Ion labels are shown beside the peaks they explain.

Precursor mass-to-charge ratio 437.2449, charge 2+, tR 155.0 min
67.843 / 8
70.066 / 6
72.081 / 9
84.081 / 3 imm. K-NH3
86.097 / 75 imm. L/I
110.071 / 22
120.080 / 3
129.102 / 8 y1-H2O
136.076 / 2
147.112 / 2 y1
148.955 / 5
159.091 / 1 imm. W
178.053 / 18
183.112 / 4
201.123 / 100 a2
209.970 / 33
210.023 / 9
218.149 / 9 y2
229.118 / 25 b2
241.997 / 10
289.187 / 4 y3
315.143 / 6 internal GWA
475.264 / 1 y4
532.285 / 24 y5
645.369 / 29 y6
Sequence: DLLGWAAK (99%)
Formula: C41H64N10O11; Theoretical neutral mass: 872.4756 Da; Matched intensity: 69%; Bonds covered: 6 of 7; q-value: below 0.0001; Protein match: Exopolyphosphatase (ppx, Q88CG5); Neutral mass: 872.475 Da; Order not fixed by the main ion series: D1-L2

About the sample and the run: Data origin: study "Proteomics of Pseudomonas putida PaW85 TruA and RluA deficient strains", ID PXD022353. The material is from Pseudomonas putida KT2440. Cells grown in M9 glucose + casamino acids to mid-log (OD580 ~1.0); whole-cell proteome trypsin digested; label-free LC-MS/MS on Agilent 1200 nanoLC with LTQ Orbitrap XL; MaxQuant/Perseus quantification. Sample conditions: strain: PaW85 (KT2440 isogenic); material: whole cells; genotype: wild type; medium: M9 glucose + casamino acids; time: mid-log phase. Proteolysis: trypsin. What were the spectra measured on? LTQ Orbitrap XL.